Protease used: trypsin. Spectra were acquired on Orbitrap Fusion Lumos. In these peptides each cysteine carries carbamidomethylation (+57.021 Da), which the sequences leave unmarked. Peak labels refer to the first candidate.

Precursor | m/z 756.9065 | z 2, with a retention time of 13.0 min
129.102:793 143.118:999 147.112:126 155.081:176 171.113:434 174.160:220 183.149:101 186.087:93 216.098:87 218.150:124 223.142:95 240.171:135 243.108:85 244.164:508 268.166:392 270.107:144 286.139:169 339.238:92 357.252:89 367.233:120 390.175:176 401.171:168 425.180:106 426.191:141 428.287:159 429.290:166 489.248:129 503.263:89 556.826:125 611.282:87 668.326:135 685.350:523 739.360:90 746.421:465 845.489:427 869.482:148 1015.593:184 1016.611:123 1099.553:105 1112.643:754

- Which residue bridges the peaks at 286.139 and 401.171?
  For a gap of 115.032, the match is aspartate (D), with residue mass 115.027.

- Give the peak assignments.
  * 147.112 = y1 +K
* 244.164 = y2 +P
* 357.252 = y3 +L
* 746.421 = y6 +FNQ
* 845.489 = y7 +V
* 1015.593 = y9 +GL
* 1112.643 = y10 +P
* 556.826 = y10++
* 171.113 = b2 +AV
* 286.139 = b3 +D
* 401.171 = b4 +D
* 668.326 = b7 +PGL
* 129.102 = y1-H2O
* 339.238 = y3-H2O
* 143.118 = a2
* 155.081 = internal PG
* 243.108 = internal NQ
* 268.166 = internal PGL
* 270.107 = internal DPG
* 367.233 = internal PGLV
* 390.175 = internal FNQ
* 489.248 = internal VFNQ
* 503.263 = internal FNQL

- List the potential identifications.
  1. AVDDPGLVFNQLPK	99%

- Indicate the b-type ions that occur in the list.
  b2, b3, b4 and b7.

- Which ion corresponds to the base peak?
  Ion: a2. m/z: 143.118. Corresponds to the first 2 residues (AV), charge 1+, minus CO.